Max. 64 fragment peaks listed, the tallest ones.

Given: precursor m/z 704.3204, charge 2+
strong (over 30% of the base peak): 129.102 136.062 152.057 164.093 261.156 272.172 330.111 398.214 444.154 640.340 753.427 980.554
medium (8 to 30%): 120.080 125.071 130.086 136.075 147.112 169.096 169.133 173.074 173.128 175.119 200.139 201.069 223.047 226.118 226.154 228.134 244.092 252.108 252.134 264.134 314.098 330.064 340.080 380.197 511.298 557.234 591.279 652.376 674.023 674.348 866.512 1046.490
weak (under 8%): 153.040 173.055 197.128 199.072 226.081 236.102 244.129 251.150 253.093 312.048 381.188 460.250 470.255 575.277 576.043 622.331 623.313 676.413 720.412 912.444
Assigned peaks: y1-H2O at 129.10; y1-NH3 at 130.09; y1 at 147.11; b2-H3PO4 at 201.07; y2-NH3 at 244.13; y2 at 261.16; b3-H3PO4 at 330.11; y3-NH3 at 381.19; y3 at 398.21; b4-H3PO4 at 444.15; y4 at 511.30; b5-H3PO4 at 557.23; y5-H2O at 622.33; y5-NH3 at 623.31; y5 at 640.34; y6 at 753.43; y7 at 866.51; b8-H3PO4 at 912.44; y8 at 980.55
Proposed sequence: S[Phospho]MENLIELHNK
ID confidence: 99%
Elemental formula: C56H95N16O22PS; Calculated monoisotopic mass: 1406.6265 Da; Explained intensity: 42%; Cleavages seen: 8 of 10; Organism: Mus musculus; Residues the ladder does not order: S1-E3

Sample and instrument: The specimen is from Mus musculus. Sample details: extract: phosphopeptides (titanium dioxide enrichment). Proteolysis: trypsin. The mass spectrometer was Q Exactive.